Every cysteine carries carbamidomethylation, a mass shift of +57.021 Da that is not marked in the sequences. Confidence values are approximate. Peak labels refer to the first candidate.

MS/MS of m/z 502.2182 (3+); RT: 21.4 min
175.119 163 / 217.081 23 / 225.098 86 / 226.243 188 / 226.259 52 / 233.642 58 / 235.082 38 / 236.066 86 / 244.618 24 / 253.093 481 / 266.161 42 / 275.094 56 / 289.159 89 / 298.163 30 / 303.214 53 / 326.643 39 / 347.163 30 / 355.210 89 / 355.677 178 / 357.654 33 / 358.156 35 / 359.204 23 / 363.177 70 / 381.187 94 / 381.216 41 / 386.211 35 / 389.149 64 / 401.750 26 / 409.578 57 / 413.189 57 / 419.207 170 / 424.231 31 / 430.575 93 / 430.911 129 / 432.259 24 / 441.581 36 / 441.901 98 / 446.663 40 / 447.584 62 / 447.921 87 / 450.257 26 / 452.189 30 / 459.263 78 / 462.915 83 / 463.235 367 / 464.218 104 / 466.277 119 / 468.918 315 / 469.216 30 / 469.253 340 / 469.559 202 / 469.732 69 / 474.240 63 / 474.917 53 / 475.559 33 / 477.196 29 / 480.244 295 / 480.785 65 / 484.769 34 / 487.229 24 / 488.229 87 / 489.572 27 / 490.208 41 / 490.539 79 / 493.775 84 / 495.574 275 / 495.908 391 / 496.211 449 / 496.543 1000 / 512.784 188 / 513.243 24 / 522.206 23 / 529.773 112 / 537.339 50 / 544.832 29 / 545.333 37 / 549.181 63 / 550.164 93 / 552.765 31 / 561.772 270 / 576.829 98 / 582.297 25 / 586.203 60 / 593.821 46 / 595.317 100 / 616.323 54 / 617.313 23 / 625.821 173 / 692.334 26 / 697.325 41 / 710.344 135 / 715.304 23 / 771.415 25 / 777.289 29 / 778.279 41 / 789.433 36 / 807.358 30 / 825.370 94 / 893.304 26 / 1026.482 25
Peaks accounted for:
* 175.119 = y1
* 233.642 = y3(2+)
* 275.094 = b4-18(2+)
* 289.159 = y4-18(2+)
* 298.163 = y4(2+)
* 303.214 = y2
* 347.163 = y5-17(2+)
* 355.677 = y5(2+)
* 389.149 = b6-18(2+)
* 413.189 = y6(2+)
* 446.663 = b7-18(2+)
* 466.277 = y3
* 469.216 = b4-98
* 469.559 = precursor-98(3+)
* 469.732 = y7(2+)
* 496.211 = precursor-18(3+)
* 496.543 = precursor-17(3+)
* 549.181 = b4-18
* 550.164 = b4-17
* 582.297 = b5-98
* 595.317 = y4
* 692.334 = y5-18
* 697.325 = b6-98
* 710.344 = y5
* 777.289 = b6-18
* 778.279 = b6-17
* 807.358 = y6-18
* 825.370 = y6
* 893.304 = b7-17
Candidates:
- QRS[+79.9663]DLDDEYKR, 99%
Modified residues: phosphorylation on S3 | Theoretical neutral mass: 1503.6355 Da | Bonds covered: 7 of 10 | Neutral mass: 1503.633 Da | Order not shown by the fragments: Q1-D4

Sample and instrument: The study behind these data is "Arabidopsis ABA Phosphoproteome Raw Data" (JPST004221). Organism: Arabidopsis thaliana. The protease here was trypsin. The peptide ions were fragmented by HCD; the mass spectrometer was Q Exactive.